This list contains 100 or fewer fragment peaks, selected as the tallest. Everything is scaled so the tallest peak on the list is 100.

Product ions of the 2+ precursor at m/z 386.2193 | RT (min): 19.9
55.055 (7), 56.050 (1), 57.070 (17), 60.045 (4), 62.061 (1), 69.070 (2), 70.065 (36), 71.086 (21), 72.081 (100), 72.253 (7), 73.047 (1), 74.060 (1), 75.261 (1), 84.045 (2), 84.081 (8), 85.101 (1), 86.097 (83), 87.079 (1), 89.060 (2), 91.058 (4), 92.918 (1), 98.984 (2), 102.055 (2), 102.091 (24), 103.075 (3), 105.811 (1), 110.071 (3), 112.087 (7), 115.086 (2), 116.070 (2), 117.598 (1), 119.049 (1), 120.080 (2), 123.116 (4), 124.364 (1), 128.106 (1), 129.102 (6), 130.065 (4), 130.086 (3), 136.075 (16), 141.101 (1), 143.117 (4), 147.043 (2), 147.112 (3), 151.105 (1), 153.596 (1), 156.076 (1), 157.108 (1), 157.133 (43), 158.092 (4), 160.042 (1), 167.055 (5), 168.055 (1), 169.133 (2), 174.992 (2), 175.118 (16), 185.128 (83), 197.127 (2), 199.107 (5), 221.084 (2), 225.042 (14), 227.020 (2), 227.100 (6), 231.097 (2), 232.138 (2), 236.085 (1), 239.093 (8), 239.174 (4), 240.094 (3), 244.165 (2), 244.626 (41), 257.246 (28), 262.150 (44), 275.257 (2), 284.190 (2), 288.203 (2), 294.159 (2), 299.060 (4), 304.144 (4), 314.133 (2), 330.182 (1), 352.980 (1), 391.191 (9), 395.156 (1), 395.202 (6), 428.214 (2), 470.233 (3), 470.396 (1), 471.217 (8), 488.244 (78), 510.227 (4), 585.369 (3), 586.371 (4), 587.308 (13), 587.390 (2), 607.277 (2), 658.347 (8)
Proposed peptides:
* LAVPESR (prob. 0.99)
Modifications: none | Calculated monoisotopic mass: 770.4287 Da | Error: -6.0 ppm | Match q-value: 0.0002 | Order not shown by the fragments: none
Matched peaks:
72.08,imm. V
86.10,imm. L/I
185.13,b2
488.24,y4
262.15,y2
157.13,a2
244.63,y4^2
70.07,imm. P
175.12,y1
587.31,y5
391.19,y3
471.22,y4-17
658.35,y6
112.09,imm. R-17
227.10,internal PE
199.11,internal PE-28
158.09,y1-17
60.05,imm. S
470.23,y4-18
84.05,imm. E-18
294.16,y5^2
102.06,imm. E
197.13,internal VP
169.13,internal VP-28
314.13,internal PES
157.11,y1-18

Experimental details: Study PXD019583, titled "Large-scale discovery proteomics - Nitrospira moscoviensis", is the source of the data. Species sampled: Nitrospira moscoviensis. The sample: run type: fraction series; strain: M-1; genome: NZ_CP011801.1; material: cells; medium: NOB mineral salts medium with nitrite; setting: membrane bioreactor, steady state; extract: soluble protein fraction, high pH reversed-phase fractionated; fraction: high pH fraction 2. Digested with trypsin. What were the spectra measured on? Q Exactive.